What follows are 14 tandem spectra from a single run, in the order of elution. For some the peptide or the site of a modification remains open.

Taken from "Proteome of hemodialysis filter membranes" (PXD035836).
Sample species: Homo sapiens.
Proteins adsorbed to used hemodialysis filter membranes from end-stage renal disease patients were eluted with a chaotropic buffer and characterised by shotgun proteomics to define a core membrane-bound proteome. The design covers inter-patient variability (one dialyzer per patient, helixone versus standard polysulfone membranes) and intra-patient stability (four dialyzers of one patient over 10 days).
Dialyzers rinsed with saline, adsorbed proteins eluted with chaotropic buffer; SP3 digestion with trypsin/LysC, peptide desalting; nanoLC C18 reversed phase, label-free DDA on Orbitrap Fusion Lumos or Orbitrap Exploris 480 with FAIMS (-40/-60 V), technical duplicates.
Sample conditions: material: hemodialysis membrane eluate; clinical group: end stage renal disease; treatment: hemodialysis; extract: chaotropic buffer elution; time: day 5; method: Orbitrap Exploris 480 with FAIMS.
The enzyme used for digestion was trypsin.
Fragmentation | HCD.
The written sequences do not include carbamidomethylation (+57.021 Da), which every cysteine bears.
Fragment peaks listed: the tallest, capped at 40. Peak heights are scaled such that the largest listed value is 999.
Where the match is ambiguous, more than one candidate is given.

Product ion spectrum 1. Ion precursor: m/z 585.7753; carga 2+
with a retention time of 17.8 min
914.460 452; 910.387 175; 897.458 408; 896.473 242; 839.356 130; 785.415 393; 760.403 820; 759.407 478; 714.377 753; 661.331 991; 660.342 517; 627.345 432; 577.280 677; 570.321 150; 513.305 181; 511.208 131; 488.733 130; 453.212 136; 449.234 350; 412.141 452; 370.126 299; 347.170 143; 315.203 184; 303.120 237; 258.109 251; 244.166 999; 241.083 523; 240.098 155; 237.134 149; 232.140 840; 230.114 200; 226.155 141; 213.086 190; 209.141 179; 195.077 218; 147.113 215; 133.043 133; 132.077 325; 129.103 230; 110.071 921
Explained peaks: Imm-H (110.071) | Imm-C(cam) (133.043) | y2 (232.140) | b3 (412.141) | b4 (511.208) | y6 (660.342) | y7 (759.407) | y8 (896.473)
Possible sequences: {"NCHVSNLNGR": "probable, 90%"}
Error: +0.0 ppm
Backbone bonds with an ion: 4 of 9
Protein's organism: Homo sapiens
Looks chimeric with: QEEASGGPTAPK, 2+, precursor 586.29. Ions: y1 (147.113) | y2 (244.166) | b2 (258.109) | y3 (315.203) | y5 (513.305) | y6 (570.321) | y7 (627.345) | y8 (714.377) | y9 (785.415) | y10 (914.460)

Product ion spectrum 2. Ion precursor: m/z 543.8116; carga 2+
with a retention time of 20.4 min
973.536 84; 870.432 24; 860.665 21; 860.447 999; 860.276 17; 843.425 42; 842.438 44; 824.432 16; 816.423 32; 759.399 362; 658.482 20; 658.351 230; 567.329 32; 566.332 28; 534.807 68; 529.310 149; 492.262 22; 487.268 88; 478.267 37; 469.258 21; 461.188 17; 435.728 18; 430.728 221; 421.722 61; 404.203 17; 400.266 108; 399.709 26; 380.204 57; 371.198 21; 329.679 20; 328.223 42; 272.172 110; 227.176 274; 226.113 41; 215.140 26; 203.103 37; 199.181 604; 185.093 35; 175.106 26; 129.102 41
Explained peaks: int TT-CO (175.106) | int TT-H2O (185.093) | a2 (199.181) | int TT (203.103) | int LT (215.140) | b2 (227.176) | y2 (272.172) | b3 (328.223) | y5++ (329.679) | y6-H2O++ (371.198) | y6++ (380.204) | y3 (400.266) | y7-H2O++ (421.722) | y7++ (430.728) | int TTEE (461.188) | y8-H2O++ (478.267) | y8++ (487.268) | y4 (529.310) | parent-H2O++ (534.807) | y5 (658.351) | y6 (759.399) | y7-H2O (842.438) | y7-NH3 (843.425) | y7 (860.447) | y8 (973.536)
Possible sequences: {"LLTTEEKPR": "secure, 99%"}
Error: +0.5 ppm
Backbone bonds with an ion: 7 of 8
Protein's organism: Homo sapiens

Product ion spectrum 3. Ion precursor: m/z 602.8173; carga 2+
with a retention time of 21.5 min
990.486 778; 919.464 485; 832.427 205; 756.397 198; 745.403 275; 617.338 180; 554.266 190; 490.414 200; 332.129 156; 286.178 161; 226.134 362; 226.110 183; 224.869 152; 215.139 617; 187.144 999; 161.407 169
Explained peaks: a2 (187.144) | b2 (215.139) | b3 (286.178) | b5 (554.266) | y7 (919.464) | y8 (990.486)
Possible sequences: {"TLAMHRNAYK": "probable, 90%"}
Error: +1.5 ppm
Backbone bonds with an ion: 3 of 9
Protein's organism: Homo sapiens

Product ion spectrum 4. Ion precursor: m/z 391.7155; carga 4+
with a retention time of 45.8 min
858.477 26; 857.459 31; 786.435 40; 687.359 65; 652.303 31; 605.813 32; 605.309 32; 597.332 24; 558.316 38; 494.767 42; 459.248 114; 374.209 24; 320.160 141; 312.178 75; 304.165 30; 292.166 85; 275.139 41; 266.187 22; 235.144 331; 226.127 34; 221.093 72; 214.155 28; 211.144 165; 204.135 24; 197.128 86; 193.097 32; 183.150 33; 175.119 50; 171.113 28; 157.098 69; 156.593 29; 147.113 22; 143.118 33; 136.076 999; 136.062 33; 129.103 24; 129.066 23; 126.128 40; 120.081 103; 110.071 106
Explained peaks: Imm-H (110.071) | Imm-F (120.081) | y2++ (156.593) | y1 (175.119) | a2 (214.155) | y2 (312.178) | y3 (459.248) | b10-H2O++ (494.767) | y4 (558.316) | y11++ (605.309) | y11++ iso1 (605.813) | y5 (687.359) | y6 (786.435) | y7 (857.459)
Possible sequences: {"QLLGSAHAVEVFHR": "secure, 99%"}
Error: +0.7 ppm
Backbone bonds with an ion: 8 of 13
Protein's organism: Homo sapiens

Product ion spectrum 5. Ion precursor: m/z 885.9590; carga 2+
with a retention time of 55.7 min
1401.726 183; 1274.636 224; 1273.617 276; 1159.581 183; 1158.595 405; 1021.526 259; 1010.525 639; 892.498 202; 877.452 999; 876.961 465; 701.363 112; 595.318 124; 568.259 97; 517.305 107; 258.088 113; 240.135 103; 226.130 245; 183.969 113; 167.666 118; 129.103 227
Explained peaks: y5 (517.305) | b5-H2O (595.318) | y12++ (701.363) | parent-H2O++ (876.961) | parent-NH3++ (877.452) | y8 (892.498) | y9 (1021.526) | y10 (1158.595) | y11 (1273.617) | y12 (1401.726)
Possible sequences: {"QLQKDHEDFLASLAR": "probable, 90%"}
Error: -1.5 ppm
Backbone bonds with an ion: 6 of 14
Protein's organism: Homo sapiens

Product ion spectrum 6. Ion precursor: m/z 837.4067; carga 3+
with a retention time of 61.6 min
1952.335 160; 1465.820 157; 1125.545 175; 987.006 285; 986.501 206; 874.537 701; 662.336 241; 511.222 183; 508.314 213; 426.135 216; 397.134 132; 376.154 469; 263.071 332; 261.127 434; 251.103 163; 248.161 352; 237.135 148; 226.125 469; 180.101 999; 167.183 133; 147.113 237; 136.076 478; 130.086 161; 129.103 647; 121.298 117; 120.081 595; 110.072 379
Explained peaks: Imm-F (120.081) | y1-H2O (129.103) | y1-NH3 (130.086) | Imm-Y (136.076) | y1 (147.113) | y2 (248.161) | b2 (261.127) | int M(ox)D (263.071) | b3 (376.154) | int M(ox)DY (426.135) | y4 (508.314) | y8 (874.537) | y17++ (986.501) | y17++ iso1 (987.006) | y19++ (1125.545)
Possible sequences: {"IM(ox)DYYETNSQCSKPGIVFITK": "probable, 90%"}
Error: +4.5 ppm
Backbone bonds with an ion: 7 of 20
Protein's organism: Homo sapiens

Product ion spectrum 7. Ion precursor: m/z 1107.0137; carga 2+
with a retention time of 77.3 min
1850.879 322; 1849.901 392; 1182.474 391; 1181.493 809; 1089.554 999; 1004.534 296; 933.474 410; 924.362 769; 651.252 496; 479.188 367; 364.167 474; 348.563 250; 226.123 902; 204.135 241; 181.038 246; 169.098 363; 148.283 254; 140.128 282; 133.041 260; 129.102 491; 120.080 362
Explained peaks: y1-H2O (129.102) | y2 (204.135) | y3 (364.167) | y4 (479.188) | y6 (651.252) | y8 (924.362) | b7 (933.474) | b9 (1089.554) | y11 (1181.493)
Possible sequences: {"ERGQWYLVGTVSWGDDCGK": "probable, 90%"}
Error: +5.5 ppm
Backbone bonds with an ion: 8 of 18
Protein's organism: Homo sapiens

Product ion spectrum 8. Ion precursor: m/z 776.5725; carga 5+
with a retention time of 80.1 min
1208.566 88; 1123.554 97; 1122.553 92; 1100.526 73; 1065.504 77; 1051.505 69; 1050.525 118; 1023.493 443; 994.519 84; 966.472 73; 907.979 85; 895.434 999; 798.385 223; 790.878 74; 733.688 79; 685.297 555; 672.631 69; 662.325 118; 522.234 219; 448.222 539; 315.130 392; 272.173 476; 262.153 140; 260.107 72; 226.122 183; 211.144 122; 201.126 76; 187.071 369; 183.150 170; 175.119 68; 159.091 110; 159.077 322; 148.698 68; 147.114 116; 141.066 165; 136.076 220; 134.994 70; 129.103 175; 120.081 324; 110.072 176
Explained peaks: Imm-H (110.072) | Imm-F (120.081) | Imm-Y (136.076) | a2 (159.077) | y1 (175.119) | int PL-CO (183.150) | b2 (187.071) | int PL (211.144) | int QM (260.107) | y2 (262.153) | b3 (315.130) | y7++ (448.222) | y4 (522.234) | y5 (685.297) | y6 (798.385) | y7 (895.434) | y8 (966.472) | y9 (1023.493) | y19++ (1050.525) | b31+++ (1065.504) | y10 (1122.553) | y10 iso1 (1123.554)
Possible sequences: {"GEQMASYFGHSVAVTDVNGDGRHDLLVGAPLYMESR": "probable, 90%"}
Error: +2.8 ppm
Backbone bonds with an ion: 12 of 35
Protein's organism: Homo sapiens

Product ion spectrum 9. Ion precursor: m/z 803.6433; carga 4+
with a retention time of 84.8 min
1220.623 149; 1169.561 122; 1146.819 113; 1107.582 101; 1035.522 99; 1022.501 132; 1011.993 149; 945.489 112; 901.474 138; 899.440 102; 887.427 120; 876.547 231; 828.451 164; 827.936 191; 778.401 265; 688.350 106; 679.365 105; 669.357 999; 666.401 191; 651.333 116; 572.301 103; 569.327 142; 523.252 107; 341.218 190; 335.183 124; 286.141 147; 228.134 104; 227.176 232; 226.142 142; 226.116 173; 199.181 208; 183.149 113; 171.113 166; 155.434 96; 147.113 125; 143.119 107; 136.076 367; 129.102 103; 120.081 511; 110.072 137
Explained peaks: Imm-F (120.081) | y1-H2O (129.102) | Imm-Y (136.076) | int GL-CO (143.119) | y1 (147.113) | int GL (171.113) | a2 (199.181) | b2 (227.176) | int LN (228.134) | int LDG (286.141) | y6++ (335.183) | b3 (341.218) | int PPEAQ (523.252) | b5 (569.327) | y5 (572.301) | y6 (669.357) | y14++ (778.401) | y15++ (827.936) | b8 (887.427) | y16++ (901.474)
Possible sequences: {"LLNLDGTCADSYSFVFSRDPNGLPPEAQK": "probable, 90%"}
Error: +4.6 ppm
Backbone bonds with an ion: 10 of 28
Protein's organism: Homo sapiens

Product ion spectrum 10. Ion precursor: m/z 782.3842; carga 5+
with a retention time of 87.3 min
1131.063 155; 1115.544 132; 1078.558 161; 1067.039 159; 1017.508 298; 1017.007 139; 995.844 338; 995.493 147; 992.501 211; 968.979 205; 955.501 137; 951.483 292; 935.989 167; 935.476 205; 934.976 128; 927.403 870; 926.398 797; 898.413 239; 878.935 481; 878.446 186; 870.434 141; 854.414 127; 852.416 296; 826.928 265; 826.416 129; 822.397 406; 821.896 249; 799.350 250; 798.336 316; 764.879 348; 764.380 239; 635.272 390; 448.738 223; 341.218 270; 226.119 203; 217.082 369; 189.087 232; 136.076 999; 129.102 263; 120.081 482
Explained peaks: Imm-Y (136.076) | y7++ (448.738) | b5 (635.272) | y13++ (764.380) | y13++ iso1 (764.879) | b6 (798.336) | y14++ (821.896) | y14++ iso1 (822.397) | y15++ (878.446) | b7 (926.398) | b7 iso1 (927.403) | y16++ (934.976) | y16++ iso1 (935.476)
Possible sequences: {"YRADEYQPPDGGSLVEVYLLDTSIQSDHREIEGR": "uncertain, 60%"}

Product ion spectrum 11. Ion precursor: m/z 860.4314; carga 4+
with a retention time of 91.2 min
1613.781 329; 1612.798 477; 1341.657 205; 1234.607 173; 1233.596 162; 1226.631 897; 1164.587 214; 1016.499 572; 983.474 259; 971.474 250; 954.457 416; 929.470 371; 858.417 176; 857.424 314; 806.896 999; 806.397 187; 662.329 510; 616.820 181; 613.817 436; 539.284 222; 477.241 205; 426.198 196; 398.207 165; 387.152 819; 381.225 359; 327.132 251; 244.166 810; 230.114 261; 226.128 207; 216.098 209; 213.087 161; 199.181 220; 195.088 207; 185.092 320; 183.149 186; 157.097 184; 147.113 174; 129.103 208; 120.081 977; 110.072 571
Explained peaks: Imm-H (110.072) | Imm-F (120.081) | y1-H2O (129.103) | y1 (147.113) | int PS-CO (157.097) | int PS (185.092) | b2-NH3 (213.087) | int TN (216.098) | b2 (230.114) | y2 (244.166) | b3-NH3 (327.132) | y3 (381.225) | int PSSD (387.152) | b4-NH3 (426.198) | b8-H2O++ (477.241) | b5-NH3 (539.284) | y10++ (613.817) | y11-H2O++ (662.329) | b7-H2O (806.397) | y14++ (806.896) | y15++ (857.424) | y7 (929.470) | b8-NH3 (954.457) | b8 (971.474) | y8 (1016.499) | b10-NH3 (1164.587) | y10 (1226.631) | y22++ (1234.607) | y11 (1341.657) | y14 (1612.798)
Possible sequences: {"QTNVLMHFPLSLESQTPSSDPLSCQFLHPK": "probable, 90%"}
Error: +6.3 ppm
Backbone bonds with an ion: 11 of 29
Protein's organism: Homo sapiens

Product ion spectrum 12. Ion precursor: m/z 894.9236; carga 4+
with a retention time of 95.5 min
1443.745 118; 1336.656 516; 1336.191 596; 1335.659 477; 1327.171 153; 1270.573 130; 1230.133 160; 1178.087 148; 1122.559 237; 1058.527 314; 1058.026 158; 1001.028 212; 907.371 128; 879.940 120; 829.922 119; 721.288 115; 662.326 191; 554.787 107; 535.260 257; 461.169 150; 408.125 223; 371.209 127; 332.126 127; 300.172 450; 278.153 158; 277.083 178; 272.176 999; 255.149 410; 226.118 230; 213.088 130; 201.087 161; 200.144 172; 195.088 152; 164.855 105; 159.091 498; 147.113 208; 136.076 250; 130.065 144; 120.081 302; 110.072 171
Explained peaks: Imm-H (110.072) | Imm-F (120.081) | y1 (147.113) | Imm-W (159.091) | int AE (201.087) | int PD (213.088) | a2 (272.176) | y2 (278.153) | b2 (300.172) | int AEM (332.126) | b3 (371.209) | int MEM(ox) (408.125) | int AEME (461.169) | y4 (535.260) | y13++ (829.922) | b7 (907.371) | y17++ (1058.026) | y17++ iso1 (1058.527) | y18++ (1122.559) | y22++ (1335.659)
Possible sequences: {"WLAEMEM(ox)PDTLEDLEVVQHRFDILDQEMK": "uncertain, 45%", "WLAEM(ox)EMPDTLEDLEVVQHRFDILDQEMK": "uncertain, 45%"}
Protein's organism: Homo sapiens

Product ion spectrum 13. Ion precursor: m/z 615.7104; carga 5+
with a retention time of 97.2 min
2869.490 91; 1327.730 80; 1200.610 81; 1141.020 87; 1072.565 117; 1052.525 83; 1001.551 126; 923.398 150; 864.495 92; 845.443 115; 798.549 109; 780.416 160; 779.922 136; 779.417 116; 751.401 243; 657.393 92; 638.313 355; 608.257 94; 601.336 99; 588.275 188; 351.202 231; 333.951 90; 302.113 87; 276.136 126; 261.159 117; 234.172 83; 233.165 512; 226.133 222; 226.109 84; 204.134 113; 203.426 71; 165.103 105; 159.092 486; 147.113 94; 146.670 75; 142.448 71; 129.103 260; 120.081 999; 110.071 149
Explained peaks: Imm-H (110.071) | Imm-F (120.081) | y1-H2O (129.103) | y1 (147.113) | Imm-W (159.092) | y2 (204.134) | a2 (233.165) | b2 (261.159) | int FQ (276.136) | int DW (302.113) | y3 (351.202) | y6 (638.313) | y12++ (657.393) | y7 (751.401) | y14++ (779.417) | y14++ iso1 (779.922) | y8 (864.495) | y9 (1001.551) | y10 (1072.565)
Possible sequences: {"LFQDMLHSIDWMDEIKAHLLSAEFGK": "probable, 90%"}
Error: +3.7 ppm
Backbone bonds with an ion: 11 of 25
Protein's organism: Homo sapiens

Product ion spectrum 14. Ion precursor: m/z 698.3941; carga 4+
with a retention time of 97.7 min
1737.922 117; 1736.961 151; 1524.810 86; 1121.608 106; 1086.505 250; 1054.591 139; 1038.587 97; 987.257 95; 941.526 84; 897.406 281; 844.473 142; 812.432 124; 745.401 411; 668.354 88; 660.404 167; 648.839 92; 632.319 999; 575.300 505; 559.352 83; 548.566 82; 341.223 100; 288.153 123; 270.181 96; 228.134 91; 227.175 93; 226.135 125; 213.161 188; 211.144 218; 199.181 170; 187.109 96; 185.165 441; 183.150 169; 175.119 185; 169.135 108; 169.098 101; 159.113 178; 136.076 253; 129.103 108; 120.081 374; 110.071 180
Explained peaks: Imm-Y (136.076) | y1 (175.119) | int LP-CO (183.150) | a2 (185.165) | int II-CO (199.181) | int LP (211.144) | b2 (213.161) | int II (227.175) | int VQ (228.134) | b3 (270.181) | y5++ (288.153) | b4 (341.223) | y5 (575.300) | y6 (632.319) | y7 (745.401) | b14++ (812.432) | y8 (844.473) | b15 (1736.961)
Possible sequences: {"IVGAMVQIITYRDYLPLVLGPTAMR": "probable, 90%"}
Error: +4.9 ppm
Backbone bonds with an ion: 10 of 24
Protein's organism: Homo sapiens